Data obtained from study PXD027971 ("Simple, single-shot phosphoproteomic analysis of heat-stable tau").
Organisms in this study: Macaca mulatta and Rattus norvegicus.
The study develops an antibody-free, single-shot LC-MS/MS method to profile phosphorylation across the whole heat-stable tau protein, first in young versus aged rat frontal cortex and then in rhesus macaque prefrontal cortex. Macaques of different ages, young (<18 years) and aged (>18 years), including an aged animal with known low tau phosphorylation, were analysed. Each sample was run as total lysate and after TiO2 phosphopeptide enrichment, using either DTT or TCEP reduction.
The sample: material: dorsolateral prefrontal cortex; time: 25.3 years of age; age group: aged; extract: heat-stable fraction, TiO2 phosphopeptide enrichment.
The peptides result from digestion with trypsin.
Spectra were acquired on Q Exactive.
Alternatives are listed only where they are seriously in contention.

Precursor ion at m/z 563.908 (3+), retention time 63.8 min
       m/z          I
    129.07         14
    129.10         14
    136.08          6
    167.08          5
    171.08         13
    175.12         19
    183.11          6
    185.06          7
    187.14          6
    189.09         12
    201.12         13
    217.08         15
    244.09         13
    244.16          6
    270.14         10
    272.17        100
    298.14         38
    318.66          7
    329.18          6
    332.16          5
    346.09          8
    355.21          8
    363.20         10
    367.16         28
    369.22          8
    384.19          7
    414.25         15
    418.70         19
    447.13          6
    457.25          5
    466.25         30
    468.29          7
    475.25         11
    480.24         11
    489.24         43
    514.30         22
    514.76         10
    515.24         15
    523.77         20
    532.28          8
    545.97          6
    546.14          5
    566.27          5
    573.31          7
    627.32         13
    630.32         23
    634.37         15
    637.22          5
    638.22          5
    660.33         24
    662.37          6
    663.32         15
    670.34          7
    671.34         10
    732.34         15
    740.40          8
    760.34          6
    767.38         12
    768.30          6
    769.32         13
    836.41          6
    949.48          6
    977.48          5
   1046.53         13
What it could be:
* TDDDVPS(+79.97)LHSEPAAR, probability 0.99
Chemical formula: C66H105N20O30P
Matched intensity: 20%
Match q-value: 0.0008
Source protein: Metabotropic glutamate receptor 5 (GRM5, F6SR09)
Protein positions: 1035-1049
Organism: Macaca mulatta
Measured neutral mass: 1688.702 Da
Stretches of unproven order: T1-D2, V5-L8, S10-E11, P12-A14
Peak assignments: 630.32 y6 | 523.77 y10-H3PO4 2+ | 175.12 y1 | 414.25 y4 | 217.08 b2 | 1046.53 y10-H3PO4 | 189.09 a2 | 767.38 y7 | 475.25 y9-H3PO4 2+ | 384.19 y7 2+ | 573.31 y11-H3PO4 2+ | 949.48 y9-H3PO4 | 447.13 b4